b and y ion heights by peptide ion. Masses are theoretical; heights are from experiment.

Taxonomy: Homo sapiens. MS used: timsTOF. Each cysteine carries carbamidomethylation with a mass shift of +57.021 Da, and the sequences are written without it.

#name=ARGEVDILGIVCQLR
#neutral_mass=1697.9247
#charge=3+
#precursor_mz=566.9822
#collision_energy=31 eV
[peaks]
(628.305 999) = b6,
(642.342 752) = b12²⁺,
(741.389 664) = b7,
(845.466 656) = y7,
(788.445 652) = y6,
(675.361 568) = y5,
(416.262 472) = y3,
(414.210 376) = b4,
(958.550 368) = y8,
(576.292 355) = y4,
(394.726 322) = y6²⁺,
(338.184 305) = y5²⁺,
(911.495 272) = b9,
(854.473 201) = b8,
(288.203 192) = y2,
(1024.579 138) = b10
//

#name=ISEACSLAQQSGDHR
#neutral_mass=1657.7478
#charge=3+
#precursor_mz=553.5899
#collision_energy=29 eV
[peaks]
(773.339 999) = y14²⁺,
(571.258 622) = y5,
(1098.529 596) = y10,
(506.252 561) = y9²⁺,
(665.302 543) = y12²⁺,
(449.710 513) = y8²⁺,
(827.375 504) = y7,
(484.226 478) = y4,
(629.783 478) = y11²⁺,
(312.178 456) = y2,
(330.166 456) = b3,
(549.768 430) = y10²⁺,
(414.191 412) = y7²⁺,
(742.825 364) = b14²⁺,
(401.203 285) = b4,
(561.234 280) = b5,
(898.413 263) = y8,
(729.823 241) = y13²⁺,
(699.317 237) = y6,
(1011.497 228) = y9,
(648.266 210) = b6,
(761.350 171) = b7
//

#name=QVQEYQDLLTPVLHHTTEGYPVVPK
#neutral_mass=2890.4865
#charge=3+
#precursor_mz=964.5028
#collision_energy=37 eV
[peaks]
(1324.671 999) = b23²⁺,
(1177.077 975) = b20²⁺,
(1001.062 963) = y18²⁺,
(837.454 868) = y15²⁺,
(1122.605 833) = y20²⁺,
(356.193 773) = b3,
(1004.468 690) = b8,
(1332.687 654) = y23²⁺,
(1364.696 416) = y12,
(485.235 392) = b4,
(1218.600 274) = b10
//

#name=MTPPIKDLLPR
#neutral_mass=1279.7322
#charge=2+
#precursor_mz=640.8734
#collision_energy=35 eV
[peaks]
(613.367 999) = y5,
(741.462 999) = y6,
(498.340 941) = y4,
(854.546 906) = y7,
(783.407 709) = b7,
(385.256 546) = y3,
(1048.651 534) = y9,
(951.599 256) = y8
//